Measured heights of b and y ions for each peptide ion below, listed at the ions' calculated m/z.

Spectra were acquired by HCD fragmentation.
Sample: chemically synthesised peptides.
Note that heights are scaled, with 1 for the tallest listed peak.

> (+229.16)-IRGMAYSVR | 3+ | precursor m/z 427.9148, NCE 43
175.1190 Th, 1.00 [y1]
250.1813 Th, 0.08 [b2++]
274.1874 Th, 0.07 [y2]
278.6920 Th, 0.04 [b3++]
343.2543 Th, 0.66 [b1]
361.2194 Th, 0.23 [y3]
379.7309 Th, 0.16 [b5++]
461.2625 Th, 0.12 [b6++]
504.7785 Th, 0.06 [b7++]
524.2827 Th, 0.19 [y4]
554.3127 Th, 0.08 [b8++]
595.3198 Th, 0.15 [y5]
687.4174 Th, 0.02 [b4]
726.3604 Th, 0.02 [y6]
758.4545 Th, 0.04 [b5]
783.3818 Th, 0.08 [y7]
921.5178 Th, 0.02 [b6]

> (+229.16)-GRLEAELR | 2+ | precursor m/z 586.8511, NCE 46
175.1190 Th, 1.00 [y1]
287.1917 Th, 0.06 [b1]
288.2030 Th, 0.82 [y2]
343.2133 Th, 0.12 [b4++]
378.7319 Th, 0.04 [b5++]
417.2456 Th, 0.02 [y3]
443.2928 Th, 0.04 [b2]
443.7589 Th, 0.05 [y7++]
488.2827 Th, 0.15 [y4]
499.7953 Th, 0.03 [b7++]
556.3768 Th, 0.02 [b3]
617.3253 Th, 0.05 [y5]
685.4194 Th, 0.13 [b4]
730.4094 Th, 0.09 [y6]
756.4565 Th, 0.07 [b5]
885.4991 Th, 0.14 [b6]
886.5105 Th, 0.07 [y7]

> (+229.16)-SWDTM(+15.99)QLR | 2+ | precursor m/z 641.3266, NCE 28
175.1190 Th, 0.23 [y1]
288.2030 Th, 0.02 [y2]
317.2022 Th, 0.13 [b1]
416.2616 Th, 0.03 [y3]
503.2816 Th, 0.04 [b2]
563.2970 Th, 0.01 [y4]
618.3085 Th, 1.00 [b3]
664.3447 Th, 0.56 [y5]
719.3562 Th, 0.06 [b4]
779.3716 Th, 0.02 [y6]
866.3916 Th, 0.05 [b5]
965.4509 Th, 0.04 [y7]
994.4501 Th, 0.06 [b6]
1107.5342 Th, 0.05 [b7]

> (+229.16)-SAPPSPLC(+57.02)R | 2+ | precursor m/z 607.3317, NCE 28
175.1190 Th, 0.36 [y1]
317.2022 Th, 0.34 [b1]
388.2393 Th, 1.00 [b2]
413.7156 Th, 0.10 [y7++]
449.2342 Th, 0.05 [y8++]
485.2921 Th, 0.04 [b3]
545.2864 Th, 0.05 [y4]
669.3769 Th, 0.36 [b5]
729.3712 Th, 0.10 [y6]
826.4240 Th, 0.78 [y7]
879.5137 Th, 0.17 [b7]
897.4611 Th, 0.19 [y8]
1039.5444 Th, 0.09 [b8]

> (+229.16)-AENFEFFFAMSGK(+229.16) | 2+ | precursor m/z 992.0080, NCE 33
301.2073 Th, 0.49 [b1]
376.2757 Th, 1.00 [y1]
430.2499 Th, 0.55 [b2]
433.2972 Th, 0.45 [y2]
520.3292 Th, 0.68 [y3]
544.2928 Th, 0.26 [b3]
651.3697 Th, 0.41 [y4]
691.3613 Th, 0.26 [b4]
722.4068 Th, 0.47 [y5]
820.4039 Th, 0.60 [b5]
869.4752 Th, 0.53 [y6]
967.4723 Th, 0.45 [b6]
1016.5436 Th, 0.37 [y7]
1114.5406 Th, 0.26 [b7]
1163.6121 Th, 0.32 [y8]
1261.6091 Th, 0.28 [b8]
1292.6547 Th, 0.19 [y9]
1332.6462 Th, 0.18 [b9]
1463.6866 Th, 0.10 [b10]
1553.7660 Th, 0.12 [y11]

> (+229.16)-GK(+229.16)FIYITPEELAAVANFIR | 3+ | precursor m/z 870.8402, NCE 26
452.8047 Th, 0.12 [b4++]
534.3363 Th, 0.19 [b5++]
590.8784 Th, 0.38 [b6++]
620.3515 Th, 0.06 [y5]
641.4022 Th, 1.00 [b7++]
665.3617 Th, 0.12 [y12++]
719.4199 Th, 0.06 [y6]
754.4499 Th, 0.06 [b9++]
790.4570 Th, 0.12 [y7]
818.9712 Th, 0.19 [b10++]
861.4941 Th, 0.25 [y8]
875.5132 Th, 0.12 [b11++]
911.0317 Th, 0.19 [b12++]
946.5503 Th, 0.12 [b13++]
1281.7971 Th, 0.06 [b7]
1329.7162 Th, 0.25 [y12]

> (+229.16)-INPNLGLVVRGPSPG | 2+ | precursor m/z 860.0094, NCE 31
173.0921 Th, 0.28 [y2]
260.1241 Th, 0.02 [y3]
343.2543 Th, 0.90 [b1]
357.1768 Th, 0.04 [y4]
414.1983 Th, 0.09 [y5]
457.2972 Th, 1.00 [b2]
554.3500 Th, 0.04 [b3]
570.2994 Th, 0.07 [y6]
631.8644 Th, 0.02 [y13++]
653.4139 Th, 0.38 [b10++]
668.3929 Th, 0.11 [b4]
669.3679 Th, 0.11 [y7]
681.9246 Th, 0.09 [b11++]
688.8859 Th, 0.02 [y14++]
730.4510 Th, 0.03 [b12++]
768.4363 Th, 0.09 [y8]
773.9670 Th, 0.22 [b13++]
781.4769 Th, 0.15 [b5]
822.4933 Th, 0.05 [b14++]
838.4984 Th, 0.13 [b6]
881.5203 Th, 0.05 [y9]
938.5418 Th, 0.24 [y10]
951.5825 Th, 0.13 [b7]
1050.6509 Th, 0.10 [b8]
1051.6259 Th, 0.12 [y11]
1149.7194 Th, 0.09 [b9]
1165.6688 Th, 0.05 [y12]
1262.7216 Th, 0.57 [y13]
1305.8204 Th, 0.01 [b10]
1376.7645 Th, 0.50 [y14]

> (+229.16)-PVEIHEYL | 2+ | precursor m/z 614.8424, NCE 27
132.1019 Th, 0.03 [y1]
295.1652 Th, 0.06 [y2]
403.2421 Th, 0.36 [b5++]
467.7634 Th, 1.00 [b6++]
549.2951 Th, 0.53 [b7++]
555.3340 Th, 0.10 [b3]
561.2667 Th, 0.04 [y4]
668.4180 Th, 0.18 [b4]
674.3508 Th, 0.03 [y5]
805.4769 Th, 0.10 [b5]
934.5195 Th, 0.04 [b6]

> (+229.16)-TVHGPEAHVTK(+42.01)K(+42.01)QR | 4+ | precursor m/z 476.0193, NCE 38
175.1190 Th, 0.23 [y1]
284.1762 Th, 0.31 [b3++]
303.1775 Th, 0.09 [y2]
312.6870 Th, 0.12 [b4++]
331.2179 Th, 0.33 [b1]
353.5242 Th, 0.08 [b8+++]
372.7218 Th, 0.03 [y5++]
425.7346 Th, 0.42 [b6++]
426.5702 Th, 0.04 [y10+++]
430.2863 Th, 1.00 [b2]
461.2532 Th, 0.45 [b7++]
473.2831 Th, 0.22 [y3]
490.7854 Th, 0.07 [y7++]
526.3040 Th, 0.07 [y8++]
529.7827 Th, 0.12 [b8++]
567.3452 Th, 0.21 [b3]
579.3169 Th, 0.03 [b9++]
624.3667 Th, 0.14 [b4]
639.3517 Th, 0.08 [y10++]
643.3886 Th, 0.35 [y4]
667.8624 Th, 0.14 [y11++]
744.4363 Th, 0.68 [y5]
843.5047 Th, 0.30 [y6]
850.4620 Th, 0.07 [b6]
921.4991 Th, 0.14 [b7]
980.5636 Th, 0.07 [y7]
1051.6007 Th, 0.04 [y8]